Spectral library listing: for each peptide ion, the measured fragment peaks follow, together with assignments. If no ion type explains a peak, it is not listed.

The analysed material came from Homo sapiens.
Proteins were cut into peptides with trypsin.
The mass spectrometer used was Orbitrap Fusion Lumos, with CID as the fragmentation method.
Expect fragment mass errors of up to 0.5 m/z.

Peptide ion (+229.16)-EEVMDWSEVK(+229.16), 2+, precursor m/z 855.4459
331.22=42 [a1] 359.26=83 [b1] 376.29=160 [y1] 460.30=43 [a2] 475.40=176 [y2] 488.35=226 [b2]
559.41=43 [a3] 587.35=185 [b3] 604.45=74 [y3] 690.49=25 [a4] 691.53=157 [y4] 718.43=141 [b4]
833.53=999 [b5] 846.57=126 [parent-H2O++] 877.64=819 [y5] 878.82=24 [y5 13C] 991.63=34 [a6] 992.67=189 [y6]
1019.56=122 [b6] 1106.59=81 [b7] 1123.64=247 [y7] 1217.63=47 [b8-H2O] 1222.70=177 [y8] 1235.64=210 [b8]
1333.82=26 [y9-H2O] 1334.78=192 [b9 or y9-NH3] 1351.76=119 [y9] 1352.74=28 [y9 13C]
P(correct): 99%

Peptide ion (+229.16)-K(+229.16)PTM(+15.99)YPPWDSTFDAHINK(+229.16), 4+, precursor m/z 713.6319
370.86=149 [y4++] 406.44=199 [y5++] 473.43=270 [y2-NH3] 490.42=504 [y2] 491.38=107 [y2 13C] 548.61=297 [b5++]
586.50=272 [y13+++ or y3-NH3] 603.50=367 [y3] 604.46=124 [y3 13C] 631.54=135 [y9++] 750.74=358 [b15+++] 796.28=239 [b9++]
878.81=131 [y13++] 954.35=999 [b12-H2O++] 1021.08=175 [b13++] 1024.94=102 [y15-H2O++]
P(correct): 99%

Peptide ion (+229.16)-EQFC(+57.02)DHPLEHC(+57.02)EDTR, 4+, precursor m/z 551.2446
276.18=255 [y2] 487.33=24 [b2] 520.30=35 [y4] 521.32=12 [y4 13C] 524.02=95 [b6++] 578.77=52 [y9++]
634.42=19 [b3] 637.33=98 [b13-H2O+++ or b13-NH3+++] 643.35=999 [b13+++] 680.22=77 [y5] 681.29=28 [y5 13C] 693.78=191 [b9++]
762.28=127 [b10++] 909.47=36 [b5]
P(correct): 99%

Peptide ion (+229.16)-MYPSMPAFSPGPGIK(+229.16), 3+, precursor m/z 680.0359
322.47=162 [y4++] 376.30=278 [y1] 399.50=999 [y6++] 443.05=312 [y7++] 489.36=158 [y2] 504.56=98 [b7++]
577.86=153 [b8++] 600.67=238 [y10++] 621.71=714 [b9++] 643.48=159 [y4] 700.51=142 [y5] 797.57=538 [y6]
798.61=340 [y6 13C] 839.44=255 [b5] 840.54=178 [b5 13C] 1007.52=102 [b7] 1241.69=185 [b9]
P(correct): 99%

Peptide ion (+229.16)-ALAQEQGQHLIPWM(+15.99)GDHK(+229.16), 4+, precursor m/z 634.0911
257.25=226 [y2++] 376.29=423 [y1] 485.44=230 [b3] 513.34=331 [y2] 558.37=857 [y7++] 597.09=930 [b9++]
653.50=596 [b10++] 671.48=228 [y9++] 685.37=403 [y4] 710.11=999 [b11++] 740.05=354 [y10++] 742.49=478 [b5]
1055.60=263 [b8]
P(correct): 99%